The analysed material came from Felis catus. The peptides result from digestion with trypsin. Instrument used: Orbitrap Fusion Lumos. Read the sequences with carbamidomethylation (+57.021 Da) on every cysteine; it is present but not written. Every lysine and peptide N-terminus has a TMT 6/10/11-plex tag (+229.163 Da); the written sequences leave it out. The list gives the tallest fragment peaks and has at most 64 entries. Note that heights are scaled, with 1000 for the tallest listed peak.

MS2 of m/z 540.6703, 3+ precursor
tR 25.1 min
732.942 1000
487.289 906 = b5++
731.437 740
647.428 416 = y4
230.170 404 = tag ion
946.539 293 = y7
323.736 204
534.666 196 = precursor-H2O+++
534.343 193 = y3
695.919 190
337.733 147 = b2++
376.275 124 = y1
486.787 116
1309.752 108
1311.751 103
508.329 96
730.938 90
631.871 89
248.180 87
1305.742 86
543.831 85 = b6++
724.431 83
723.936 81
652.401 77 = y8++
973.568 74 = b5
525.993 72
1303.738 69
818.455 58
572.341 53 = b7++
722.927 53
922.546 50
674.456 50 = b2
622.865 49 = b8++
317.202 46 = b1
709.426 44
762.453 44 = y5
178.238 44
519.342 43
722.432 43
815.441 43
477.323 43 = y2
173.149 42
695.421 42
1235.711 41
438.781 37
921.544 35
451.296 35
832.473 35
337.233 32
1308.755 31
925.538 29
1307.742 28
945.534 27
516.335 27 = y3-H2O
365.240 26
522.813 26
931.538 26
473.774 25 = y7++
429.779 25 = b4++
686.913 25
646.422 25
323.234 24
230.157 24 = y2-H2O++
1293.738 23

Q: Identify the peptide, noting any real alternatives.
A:
1) SKPSDLGTK (confidence 99%)

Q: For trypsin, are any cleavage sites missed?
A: No.

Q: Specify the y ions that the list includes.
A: y1, y2, y3, y4, y5, y7 and y8.